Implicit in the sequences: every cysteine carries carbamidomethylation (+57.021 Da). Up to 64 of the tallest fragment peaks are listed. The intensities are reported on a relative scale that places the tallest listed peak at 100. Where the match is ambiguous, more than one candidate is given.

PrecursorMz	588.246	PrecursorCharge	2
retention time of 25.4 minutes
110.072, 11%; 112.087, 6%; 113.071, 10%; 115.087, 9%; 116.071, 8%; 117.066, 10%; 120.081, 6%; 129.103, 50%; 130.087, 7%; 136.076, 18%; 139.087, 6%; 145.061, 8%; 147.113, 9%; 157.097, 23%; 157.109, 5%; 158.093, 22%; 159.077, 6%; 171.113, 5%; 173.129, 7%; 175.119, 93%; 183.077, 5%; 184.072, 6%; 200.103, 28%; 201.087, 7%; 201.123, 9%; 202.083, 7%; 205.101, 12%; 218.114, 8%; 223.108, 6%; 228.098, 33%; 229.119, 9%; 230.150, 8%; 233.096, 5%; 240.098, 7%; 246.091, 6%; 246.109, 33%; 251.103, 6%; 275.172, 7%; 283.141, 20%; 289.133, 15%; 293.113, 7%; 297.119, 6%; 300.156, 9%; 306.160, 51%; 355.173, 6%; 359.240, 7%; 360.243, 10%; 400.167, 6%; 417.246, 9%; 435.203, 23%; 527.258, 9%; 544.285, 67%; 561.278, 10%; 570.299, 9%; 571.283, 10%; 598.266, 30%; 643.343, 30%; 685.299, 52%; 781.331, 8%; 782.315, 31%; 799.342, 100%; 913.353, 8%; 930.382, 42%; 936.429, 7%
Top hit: SGTMNSYEMR (99%)
Chemical formula: C46H74N14O18S2
Intensity explained: 60%
Backbone bonds with an ion: 8 of 9
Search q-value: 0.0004
From protein: Calpain-2 catalytic subunit (Capn2, O08529)
Position in protein: 619-628
Taxon: Mus musculus
Order taken from the database: S1-G2
Peaks accounted for: 112.09 R-NH3 immonium, 117.07 a2, 136.08 Y immonium, 145.06 b2, 157.11 y1-H2O, 158.09 y1-NH3, 159.08 int GT, 175.12 y1, 184.07 int NS-H2O, 202.08 int NS, 205.10 int TM-CO, 218.11 a3, 223.11 int SY-CO, 228.10 b3-H2O, 233.10 int TM, 246.09 int MN, 246.11 b3, 251.10 int SY, 289.13 y2-NH3, 293.11 int YE, 306.16 y2, 435.20 y3, 598.27 y4, 685.30 y5, 781.33 y6-H2O, 782.32 y6-NH3, 799.34 y6, 913.35 y7-NH3, 930.38 y7

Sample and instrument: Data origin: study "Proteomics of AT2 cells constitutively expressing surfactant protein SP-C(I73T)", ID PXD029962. Sample species: Mus musculus. Sample conditions: strain: C57BL/6J; material: isolated lung alveolar type 2 cells; genotype: wild type (WT/CreERT). Enzymatic digestion was performed using trypsin. Instrument: Q Exactive HF, HCD.